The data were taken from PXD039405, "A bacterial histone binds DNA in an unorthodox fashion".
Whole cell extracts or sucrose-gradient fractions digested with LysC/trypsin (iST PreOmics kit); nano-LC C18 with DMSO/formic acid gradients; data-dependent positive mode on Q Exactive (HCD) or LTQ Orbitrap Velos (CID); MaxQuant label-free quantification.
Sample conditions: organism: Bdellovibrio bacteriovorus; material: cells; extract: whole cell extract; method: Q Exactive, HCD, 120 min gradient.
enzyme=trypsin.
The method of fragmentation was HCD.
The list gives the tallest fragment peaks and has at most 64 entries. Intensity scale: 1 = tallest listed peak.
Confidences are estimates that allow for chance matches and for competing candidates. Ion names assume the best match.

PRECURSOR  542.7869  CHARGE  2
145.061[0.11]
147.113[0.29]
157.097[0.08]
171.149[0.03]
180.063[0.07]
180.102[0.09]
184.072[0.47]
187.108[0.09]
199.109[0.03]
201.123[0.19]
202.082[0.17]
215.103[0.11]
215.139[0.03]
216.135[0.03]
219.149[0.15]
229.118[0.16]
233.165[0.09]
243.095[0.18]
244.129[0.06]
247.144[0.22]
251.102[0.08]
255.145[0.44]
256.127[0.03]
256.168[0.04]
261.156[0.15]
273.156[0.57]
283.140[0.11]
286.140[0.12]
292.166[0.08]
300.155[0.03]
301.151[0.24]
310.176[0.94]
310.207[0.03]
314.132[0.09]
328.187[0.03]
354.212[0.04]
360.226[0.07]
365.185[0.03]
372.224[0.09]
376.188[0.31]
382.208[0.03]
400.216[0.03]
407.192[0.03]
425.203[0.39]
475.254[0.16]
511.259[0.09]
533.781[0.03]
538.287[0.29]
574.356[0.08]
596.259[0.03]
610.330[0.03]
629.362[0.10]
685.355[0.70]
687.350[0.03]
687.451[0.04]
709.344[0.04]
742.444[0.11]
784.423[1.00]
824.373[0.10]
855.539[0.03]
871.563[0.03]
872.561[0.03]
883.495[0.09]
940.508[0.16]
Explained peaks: 147.113 = y1 +K, 310.176 = y2 +Y, 425.203 = y3 +D, 538.287 = y4 +L, 685.355 = y5 +F, 784.423 = y6 +V, 883.495 = y7 +V, 940.508 = y8 +G, 145.061 = b2 +GS, 202.082 = b3 +G, 301.151 = b4 +V, 400.216 = b5 +V, 292.166 = y2-H2O, 407.192 = y3-H2O, 184.072 = b3-H2O, 283.140 = b4-H2O, 382.208 = b5-H2O, 273.156 = a4, 372.224 = a5, 533.781 = precursor-H2O²⁺, 157.097 = internal-GV, 201.123 = internal-LD-CO, 219.149 = internal-VF-CO, 229.118 = internal-LD, 244.129 = internal-SGV, 247.144 = internal-VF, 256.168 = internal-GVV, 360.226 = internal-VFL, 376.188 = internal-FLD, 475.254 = internal-VFLD
Leading candidate: GSGVVFLDYK [99%]
Modified residues: none
Theoretical neutral mass: 1083.5601 Da
Share of listed intensity explained: 74%
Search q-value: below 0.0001
Residues the ladder does not order: G1-S2